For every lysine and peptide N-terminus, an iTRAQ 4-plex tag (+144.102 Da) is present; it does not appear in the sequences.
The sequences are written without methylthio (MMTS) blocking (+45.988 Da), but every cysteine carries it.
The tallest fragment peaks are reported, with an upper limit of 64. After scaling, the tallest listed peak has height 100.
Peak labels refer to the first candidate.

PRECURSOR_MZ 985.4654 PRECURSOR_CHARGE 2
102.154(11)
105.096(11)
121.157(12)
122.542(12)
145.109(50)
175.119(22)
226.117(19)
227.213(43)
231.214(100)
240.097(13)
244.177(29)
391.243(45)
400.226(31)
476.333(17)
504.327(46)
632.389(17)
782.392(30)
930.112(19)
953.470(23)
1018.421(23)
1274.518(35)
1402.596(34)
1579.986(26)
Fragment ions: 175.119 (y1); 400.226 (y3); 244.177 (b1); 391.243 (b2); 504.327 (b3); 632.389 (b4); 782.392 (y7-CH4SO); 1018.421 (y9-CH4SO); 1402.596 (y12-CH4SO); 476.333 (a3); 145.109 (cleaved tag)
Rank 1: VFLQQQCSPM[Oxidation]AMPQR, uncertain, 45% / VFLQQQCSPMAM[Oxidation]PQR, uncertain, 40%
Observed mass: 1968.916 Da

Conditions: The study's record names Triticum aestivum and Triticum turgidum subsp. durum. Sample conditions: material: wholemeal flour (grain); extract: total extractable protein (50% 1-propanol, Tris-HCl, DTT), tryptic peptides; itraq mix: control cultivar (114, 116) and ATI-silenced line (115, 117). Protease for the digest: trypsin. Acquisition instrument: Q Exactive HF.